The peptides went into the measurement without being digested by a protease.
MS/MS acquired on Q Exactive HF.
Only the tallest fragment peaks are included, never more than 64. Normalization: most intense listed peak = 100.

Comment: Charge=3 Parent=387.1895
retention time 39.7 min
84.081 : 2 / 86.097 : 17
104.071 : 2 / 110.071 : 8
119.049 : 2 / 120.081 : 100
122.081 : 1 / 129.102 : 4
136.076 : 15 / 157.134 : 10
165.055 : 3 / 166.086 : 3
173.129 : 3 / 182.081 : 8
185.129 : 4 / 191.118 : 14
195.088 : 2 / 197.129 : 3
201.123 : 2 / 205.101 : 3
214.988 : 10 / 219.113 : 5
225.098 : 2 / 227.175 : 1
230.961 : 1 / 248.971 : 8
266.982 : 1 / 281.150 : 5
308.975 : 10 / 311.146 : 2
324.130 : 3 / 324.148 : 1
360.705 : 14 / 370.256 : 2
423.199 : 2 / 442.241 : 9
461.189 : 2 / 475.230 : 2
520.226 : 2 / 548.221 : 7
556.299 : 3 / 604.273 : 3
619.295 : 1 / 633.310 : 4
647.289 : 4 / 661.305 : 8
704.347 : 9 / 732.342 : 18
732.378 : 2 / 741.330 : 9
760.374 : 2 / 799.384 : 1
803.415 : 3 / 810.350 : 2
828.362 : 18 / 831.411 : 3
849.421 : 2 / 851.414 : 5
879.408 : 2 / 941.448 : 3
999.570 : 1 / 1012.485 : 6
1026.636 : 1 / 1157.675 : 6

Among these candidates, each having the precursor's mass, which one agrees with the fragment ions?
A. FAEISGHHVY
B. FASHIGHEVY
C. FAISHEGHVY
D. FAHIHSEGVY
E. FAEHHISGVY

Option C, FAISHEGHVY. A count of matched b and y ions gives 6 for A, 8 for B, 10 for C, 6 for D and 6 for E.

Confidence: 0.99
Peak labels:
- 86.097: L/I immonium
- 110.071: H immonium
- 120.081: F immonium
- 136.076: Y immonium
- 157.134: int(AI-CO)
- 173.129: int(IS-CO)
- 182.081: y1
- 185.129: int(AI)
- 191.118: a2
- 195.088: int(GH)
- 201.123: int(IS)
- 219.113: b2
- 225.098: int(SH)
- 281.150: y2
- 324.130: int(HEG)
- 423.199: int(EGHV)
- 461.189: int(HEGH)
- 475.230: y4
- 604.273: y5
- 741.330: y6
- 810.350: y7-H2O
- 828.362: y7
- 851.414: a8
- 879.408: b8
- 941.448: y8
- 1012.485: y9